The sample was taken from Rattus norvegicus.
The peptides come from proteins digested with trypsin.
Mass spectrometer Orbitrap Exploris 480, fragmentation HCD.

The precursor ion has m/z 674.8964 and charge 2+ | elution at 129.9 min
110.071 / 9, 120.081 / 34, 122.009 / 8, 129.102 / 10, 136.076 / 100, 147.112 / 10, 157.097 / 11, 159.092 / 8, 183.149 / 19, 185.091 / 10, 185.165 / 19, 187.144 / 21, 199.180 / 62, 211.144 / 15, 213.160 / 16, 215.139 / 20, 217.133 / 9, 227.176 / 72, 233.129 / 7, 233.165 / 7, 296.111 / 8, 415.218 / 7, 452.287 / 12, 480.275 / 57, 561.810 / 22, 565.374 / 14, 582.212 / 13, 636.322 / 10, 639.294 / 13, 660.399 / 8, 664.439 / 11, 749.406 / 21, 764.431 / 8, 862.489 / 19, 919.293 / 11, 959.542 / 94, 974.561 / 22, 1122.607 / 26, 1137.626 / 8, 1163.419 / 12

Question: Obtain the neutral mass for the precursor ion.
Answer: The neutral mass is 1347.778 Da, from (m/z − 1.00728) × 2.

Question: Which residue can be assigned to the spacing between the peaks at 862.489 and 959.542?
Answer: Taking the difference yields 97.053, in agreement with proline (P), residue mass 97.053.

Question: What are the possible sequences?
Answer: {"LLYPLLQIVC[+45.9877]K": 0.90}

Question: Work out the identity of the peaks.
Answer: 129.10 is y(1)-H2O; 136.08 is Y immonium; 147.11 is y(1); 183.15 is internal-PL-CO; 185.17 is internal-IV-CO; 199.18 is a(2); 211.14 is internal-PL; 213.16 is internal-IV; 227.18 is b(2); 296.11 is y(2); 452.29 is internal-PLLQ; 480.28 is y(8)^2; 561.81 is y(9)^2; 565.37 is internal-PLLQI; 636.32 is y(5); 664.44 is internal-PLLQIV; 749.41 is y(6); 862.49 is y(7); 959.54 is y(8); 1122.61 is y(9)

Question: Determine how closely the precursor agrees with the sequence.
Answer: m/z (calc) = 674.8902; error = +9.2 ppm.

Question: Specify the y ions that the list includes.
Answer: y1, y2, y5, y6, y7, y8 and y9.

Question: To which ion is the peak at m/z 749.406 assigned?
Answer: That's y(6) at m/z 749.406, in other words the last 6 residues (LQIVCK), charge 1+.

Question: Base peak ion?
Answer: m/z 136.076 is identified as Y immonium, representing the immonium ion of tyrosine.